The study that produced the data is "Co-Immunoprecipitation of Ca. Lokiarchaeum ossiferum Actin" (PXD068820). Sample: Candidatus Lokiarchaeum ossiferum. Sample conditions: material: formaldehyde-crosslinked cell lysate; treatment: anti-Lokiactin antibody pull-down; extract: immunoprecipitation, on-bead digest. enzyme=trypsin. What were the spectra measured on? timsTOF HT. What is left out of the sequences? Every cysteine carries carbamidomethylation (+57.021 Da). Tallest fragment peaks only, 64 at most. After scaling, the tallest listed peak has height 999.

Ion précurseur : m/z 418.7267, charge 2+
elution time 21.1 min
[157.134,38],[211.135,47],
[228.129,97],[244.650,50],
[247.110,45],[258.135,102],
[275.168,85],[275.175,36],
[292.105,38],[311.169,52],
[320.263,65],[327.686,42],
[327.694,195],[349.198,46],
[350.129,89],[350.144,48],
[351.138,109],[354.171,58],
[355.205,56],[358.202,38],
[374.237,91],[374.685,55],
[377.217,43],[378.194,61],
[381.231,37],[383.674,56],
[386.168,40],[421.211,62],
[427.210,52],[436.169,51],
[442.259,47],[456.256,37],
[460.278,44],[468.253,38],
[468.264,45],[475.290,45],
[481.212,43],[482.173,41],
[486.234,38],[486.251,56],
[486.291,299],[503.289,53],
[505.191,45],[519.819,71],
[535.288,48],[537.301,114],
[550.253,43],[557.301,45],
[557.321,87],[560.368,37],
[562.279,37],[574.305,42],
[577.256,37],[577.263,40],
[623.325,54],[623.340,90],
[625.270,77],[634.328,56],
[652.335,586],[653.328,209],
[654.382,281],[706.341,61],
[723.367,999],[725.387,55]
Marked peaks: {"275.168": "y2 +QK", "374.237": "y3 +V", "537.301": "y4 +Y", "652.335": "y5 +D", "723.367": "y6 +A", "562.279": "b5", "634.328": "y5-H2O", "706.341": "y6-NH3", "157.134": "a2"}
Peptide: IADYVQK, probability 95%
Modifications: none
Formula: C38H61N9O12
Monoisotopic mass: 835.4440 Da
Bonds covered: 5 of 6
Protein match: Chromosome partition protein Smc (NEF87_002810, A0ABY6HSP0)
Location: 179-185
Taxon: Candidatus Lokiarchaeum
Precursor neutral mass: 835.439 Da
Order not fixed by the main ion series: Q6-K7